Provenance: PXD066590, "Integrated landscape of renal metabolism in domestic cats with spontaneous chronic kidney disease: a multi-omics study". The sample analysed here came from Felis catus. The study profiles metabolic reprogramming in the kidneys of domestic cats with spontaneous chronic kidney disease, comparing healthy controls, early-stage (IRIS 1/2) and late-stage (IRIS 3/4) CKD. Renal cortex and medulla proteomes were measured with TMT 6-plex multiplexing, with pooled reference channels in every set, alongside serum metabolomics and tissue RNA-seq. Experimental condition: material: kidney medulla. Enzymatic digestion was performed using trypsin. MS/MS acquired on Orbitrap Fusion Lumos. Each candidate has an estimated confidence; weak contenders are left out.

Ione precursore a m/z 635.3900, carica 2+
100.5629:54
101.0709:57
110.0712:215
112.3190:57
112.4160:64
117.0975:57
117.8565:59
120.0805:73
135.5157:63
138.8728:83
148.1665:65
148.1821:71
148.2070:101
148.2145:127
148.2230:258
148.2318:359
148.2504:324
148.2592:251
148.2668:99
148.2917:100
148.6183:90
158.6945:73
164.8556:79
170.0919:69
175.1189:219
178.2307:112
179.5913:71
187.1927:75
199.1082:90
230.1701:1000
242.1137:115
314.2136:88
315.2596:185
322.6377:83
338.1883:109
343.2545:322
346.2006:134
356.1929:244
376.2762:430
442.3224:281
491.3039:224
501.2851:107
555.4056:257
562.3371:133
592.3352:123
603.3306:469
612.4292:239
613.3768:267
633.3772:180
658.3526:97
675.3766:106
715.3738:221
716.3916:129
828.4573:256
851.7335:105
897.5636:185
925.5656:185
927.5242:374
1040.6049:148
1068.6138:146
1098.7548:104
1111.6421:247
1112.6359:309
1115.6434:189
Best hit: [TMT6plex]-LVLGPSTPTR, 0.99
Error: -0.1 ppm
Cleavages seen: 6 of 9
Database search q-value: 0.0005
Source protein: Calponin-homology (CH) domain-containing protein (SMTN, A0ABI7ZSC8)
Protein positions: 354-363
Species: Felis catus
Observed mass: 1268.765 Da
Assigned peaks: {"175.12": "y1", "230.17": "tag ion", "242.11": "internal GPS", "315.26": "a1", "343.25": "b1", "356.19": "y3-NH3", "442.32": "b2", "555.41": "b3", "612.43": "b4", "658.35": "y6", "715.37": "y7", "828.46": "y8", "897.56": "b7", "927.52": "y9"}